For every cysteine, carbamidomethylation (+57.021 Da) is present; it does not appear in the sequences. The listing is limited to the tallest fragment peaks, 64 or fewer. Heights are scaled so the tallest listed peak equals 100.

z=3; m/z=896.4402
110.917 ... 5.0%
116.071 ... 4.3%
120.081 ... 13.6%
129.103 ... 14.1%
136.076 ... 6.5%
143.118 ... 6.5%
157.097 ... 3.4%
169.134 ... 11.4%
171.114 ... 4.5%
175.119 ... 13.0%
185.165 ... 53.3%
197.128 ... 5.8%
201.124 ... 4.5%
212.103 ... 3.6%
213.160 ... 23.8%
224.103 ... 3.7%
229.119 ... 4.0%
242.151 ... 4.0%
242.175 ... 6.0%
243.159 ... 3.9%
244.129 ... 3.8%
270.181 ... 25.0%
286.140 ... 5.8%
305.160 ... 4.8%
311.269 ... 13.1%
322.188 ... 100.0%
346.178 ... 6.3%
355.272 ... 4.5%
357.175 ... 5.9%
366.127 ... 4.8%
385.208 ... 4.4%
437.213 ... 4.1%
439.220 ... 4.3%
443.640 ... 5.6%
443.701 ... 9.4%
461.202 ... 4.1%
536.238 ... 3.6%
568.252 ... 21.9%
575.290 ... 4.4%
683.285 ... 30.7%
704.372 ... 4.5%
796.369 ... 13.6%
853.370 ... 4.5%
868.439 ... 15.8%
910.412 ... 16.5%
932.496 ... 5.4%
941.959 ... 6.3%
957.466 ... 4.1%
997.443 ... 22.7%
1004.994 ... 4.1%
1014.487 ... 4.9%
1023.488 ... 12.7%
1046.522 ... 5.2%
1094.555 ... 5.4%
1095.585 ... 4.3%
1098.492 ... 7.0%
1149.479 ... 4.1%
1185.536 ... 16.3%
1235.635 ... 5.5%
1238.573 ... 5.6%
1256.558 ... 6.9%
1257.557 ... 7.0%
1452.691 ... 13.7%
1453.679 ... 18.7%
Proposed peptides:
1. LVGIDYSLMKDPVASTSNLDMDFR (confident, 99%)
Formula: C117H187N29O39S2
Theoretical neutral mass: 2686.2982 Da
Intensity explained: 71%
Residues the ladder does not order: L1-V2, I4-D11, P12-V13
What each peak is:
120.081  immonium F
129.103  int(VG-CO)
136.076  immonium Y
143.118  int(GI-CO)
157.097  int(VG)
169.134  int(PV-CO)
171.114  int(GI)
175.119  y1
185.165  a2
197.128  int(PV)
201.124  int(SL)
213.160  b2
229.119  int(ID)
244.129  int(KD)
270.181  b3
286.140  int(GID)
305.160  y2-NH3
322.188  y2
366.127  int(DYS)
385.208  int(VGID)
437.213  y3
568.252  y4
683.285  y5
796.369  y6
910.412  y7
997.443  y8
1098.492  y9
1185.536  y10
1235.635  b11
1256.558  y11
1257.557  y11 isotope
1452.691  y13

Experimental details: Species sampled: Homo sapiens. MS/MS fragmentation: HCD.